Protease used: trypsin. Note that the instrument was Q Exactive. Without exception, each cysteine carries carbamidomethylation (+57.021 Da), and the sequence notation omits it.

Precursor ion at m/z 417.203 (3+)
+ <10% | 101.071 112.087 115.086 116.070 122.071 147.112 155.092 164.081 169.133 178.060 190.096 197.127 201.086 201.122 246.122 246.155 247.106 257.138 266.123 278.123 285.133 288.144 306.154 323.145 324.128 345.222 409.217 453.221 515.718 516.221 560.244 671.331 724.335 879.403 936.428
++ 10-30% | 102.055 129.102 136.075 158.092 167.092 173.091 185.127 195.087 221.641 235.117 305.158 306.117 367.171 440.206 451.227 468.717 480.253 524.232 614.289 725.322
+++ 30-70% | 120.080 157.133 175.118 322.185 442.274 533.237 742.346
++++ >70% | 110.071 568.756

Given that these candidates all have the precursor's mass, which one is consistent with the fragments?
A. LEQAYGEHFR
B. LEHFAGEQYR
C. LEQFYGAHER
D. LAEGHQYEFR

Answer: D, LAEGHQYEFR. How many b and y ions match? 5 for A, 2 for B, 4 for C and 12 for D.

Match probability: 0.99
Fragment assignments:
y1+: 175.12
y2+: 322.19
y3+: 451.23
y4+: 614.29
y5+: 742.35
y6+: 879.40
y6++: 440.21
y7+: 936.43
y7++: 468.72
y8++: 533.24
y9++: 568.76
b2+: 185.13
y1-NH3+: 158.09
y2-NH3+: 305.16
y5-H2O+: 724.34
y5-NH3+: 725.32
y8-H2O++: 524.23
y9-NH3++: 560.24
a2+: 157.13
int GH-CO: 167.09
int AE-CO: 173.09
int GH: 195.09
int AE: 201.09
int HQ: 266.12
int EGH-H2O: 306.12
int GHQ: 323.15
int EGH: 324.13
imm. Q: 101.07
imm. E: 102.06
imm. H: 110.07
imm. R-NH3: 112.09
imm. F: 120.08
imm. Y: 136.08